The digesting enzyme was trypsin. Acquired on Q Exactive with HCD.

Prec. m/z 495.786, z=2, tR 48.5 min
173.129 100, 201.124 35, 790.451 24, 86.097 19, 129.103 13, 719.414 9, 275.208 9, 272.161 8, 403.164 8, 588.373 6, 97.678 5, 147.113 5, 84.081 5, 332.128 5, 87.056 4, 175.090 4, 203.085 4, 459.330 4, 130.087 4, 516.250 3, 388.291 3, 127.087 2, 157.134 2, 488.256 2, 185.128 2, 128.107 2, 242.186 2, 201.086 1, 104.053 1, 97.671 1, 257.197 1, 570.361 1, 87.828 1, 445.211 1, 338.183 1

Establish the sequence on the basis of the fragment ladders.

From precursor m/z 495.786 and charge 2+, the neutral mass comes to 989.557 Da.

The y series is read from the C-terminus and starts from water plus a proton (19.018):
y1 147.113: +128.095 = K
y2 275.208: +128.095 = K
y3 388.291: +113.083 = L/I
y4 459.330: +71.039 = A
y5 588.373: +129.043 = E
y6 719.414: +131.041 = M
y7 790.451: +71.037 = A
MH+ minus the last y ion: 200.11 = tentatively L/I + S, or T + V, order unknown

Starting from a proton (1.007), the b series reads from the N-terminus:
b2 201.124: +200.117 = tentatively L/I + S, or T + V, order unknown
b3 272.161: +71.037 = A

The steps fix {200.117}AMEALKK, where a mass stands for residues that they leave open. Mass does not tell L from I, so L stands for either.

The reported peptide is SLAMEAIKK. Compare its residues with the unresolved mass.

200.117 Da is SL, whose residues add up to 200.116.
The whole peptide comes to 989.558 Da, against 989.557 measured.

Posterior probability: 0.99
Explained peaks: 84.081 -> immonium K-NH3, 86.097 -> immonium L/I, 104.053 -> immonium M, 129.103 -> y1-H2O, 130.087 -> y1-NH3, 147.113 -> y1, 157.134 -> int(LA-CO), 173.129 -> a2, 175.090 -> int(AM-CO), 185.128 -> int(LA), 201.086 -> int(EA), 201.124 -> b2, 203.085 -> int(AM), 242.186 -> int(IK), 257.197 -> y2-H2O, 272.161 -> b3, 275.208 -> y2, 332.128 -> int(AME), 388.291 -> y3, 403.164 -> int(AMEA), 445.211 -> int(LAME), 459.330 -> y4, 570.361 -> y5-H2O, 588.373 -> y5, 719.414 -> y6, 790.451 -> y7